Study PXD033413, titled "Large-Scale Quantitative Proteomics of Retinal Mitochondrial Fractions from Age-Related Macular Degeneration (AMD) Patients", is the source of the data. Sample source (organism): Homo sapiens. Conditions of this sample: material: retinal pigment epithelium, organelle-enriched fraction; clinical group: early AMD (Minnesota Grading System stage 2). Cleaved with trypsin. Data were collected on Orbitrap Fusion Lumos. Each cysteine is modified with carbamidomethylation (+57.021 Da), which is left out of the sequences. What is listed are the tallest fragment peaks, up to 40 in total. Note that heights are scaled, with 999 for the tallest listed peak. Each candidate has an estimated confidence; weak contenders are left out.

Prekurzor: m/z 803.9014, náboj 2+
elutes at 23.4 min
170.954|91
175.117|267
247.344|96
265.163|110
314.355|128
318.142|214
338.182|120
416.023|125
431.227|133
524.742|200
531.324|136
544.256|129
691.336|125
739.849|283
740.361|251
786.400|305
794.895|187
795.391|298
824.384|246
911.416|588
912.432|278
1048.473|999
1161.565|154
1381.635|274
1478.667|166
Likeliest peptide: KPGYIHSGATTSTMR
Reliability: confident
Mods: none
Molecular formula: C68H111N21O22S
Monoisotopic mass: 1605.7933 Da
Precursor mass error: -3.2 ppm
Explained intensity: 69%
Cleavages seen: 7 of 14
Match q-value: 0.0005
Protein's organism: Homo sapiens
Fragment matches: 175.12 y1 | 824.38 y8 | 911.42 y9 | 1048.47 y10 | 524.74 y10^2 | 1161.57 y11 | 1381.64 y13 | 739.85 y14^2 | 265.16 b3-H2O | 794.90 parent-H2O^2 | 795.39 parent-NH3^2 | 318.14 int. PGY | 338.18 int. IHS | 431.23 int. PGYI